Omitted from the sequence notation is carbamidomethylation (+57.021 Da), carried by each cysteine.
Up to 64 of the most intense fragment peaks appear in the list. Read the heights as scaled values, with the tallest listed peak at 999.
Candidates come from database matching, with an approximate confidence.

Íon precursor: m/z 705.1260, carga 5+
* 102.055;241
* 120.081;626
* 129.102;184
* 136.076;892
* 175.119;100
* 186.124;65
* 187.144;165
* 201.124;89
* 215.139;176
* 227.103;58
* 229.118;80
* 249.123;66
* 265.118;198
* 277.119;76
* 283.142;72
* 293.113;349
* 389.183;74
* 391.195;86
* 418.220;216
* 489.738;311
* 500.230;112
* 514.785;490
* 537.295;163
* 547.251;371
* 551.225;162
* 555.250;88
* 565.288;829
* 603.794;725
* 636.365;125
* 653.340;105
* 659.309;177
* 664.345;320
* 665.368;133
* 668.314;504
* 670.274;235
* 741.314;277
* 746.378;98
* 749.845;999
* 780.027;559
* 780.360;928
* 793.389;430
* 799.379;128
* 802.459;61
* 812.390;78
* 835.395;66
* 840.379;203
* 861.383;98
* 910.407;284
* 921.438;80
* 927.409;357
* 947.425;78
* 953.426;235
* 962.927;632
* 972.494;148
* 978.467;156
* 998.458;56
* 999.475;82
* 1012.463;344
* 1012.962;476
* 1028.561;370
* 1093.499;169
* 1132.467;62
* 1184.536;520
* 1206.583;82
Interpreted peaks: 175.119 y1 +R, 391.195 y3 +SE, 551.225 y4 +C, 921.438 y7 +KEL, 978.467 y8 +G, 489.738 y8(2+), 1093.499 y9 +D, 547.251 y9(2+), 1206.583 y10 +L, 603.794 y10(2+), 668.314 y11(2+) +E, 749.845 y12(2+) +Y, 500.230 y12(3+), 799.379 y13(2+) +V, 780.027 y20(3+), 861.383 y22(3+) +ED, 418.220 b4, 565.288 b5 +F, 1184.536 b10, 927.409 b16(2+), 962.927 b17(2+) +A, 1012.463 b18(2+) +V, 659.309 y11-H2O(2+), 537.295 a5, 186.124 int. GK, 201.124 int. VE-CO, 229.118 int. VE, 249.123 int. EF-CO, 265.118 int. YE-CO, 277.119 int. EF, 293.113 int. YE, 555.250 int. PRDAD, 102.055 Imm-E, 120.081 Imm-F, 136.076 Imm-Y, 780.360 y20(3+) iso1, 1012.962 b18(2+) iso1
Candidate peptides: {"RGFGFVEFEDPRDADDAVYELDGKELCSER": "almost certain"}
Elemental formula: C152H225N41O54S
Bond coverage: 15 of 29
Organism: Homo sapiens
Precursor neutral mass: 3520.594 Da

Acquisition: Source organism: Homo sapiens. Experimental condition: strain: HEK293T; medium: DMEM with 10% fetal calf serum and 2 mM glutamine; method: Q Exactive, HCD, label-free. Digestion of the proteins employed trypsin. Fragment ions were generated by HCD.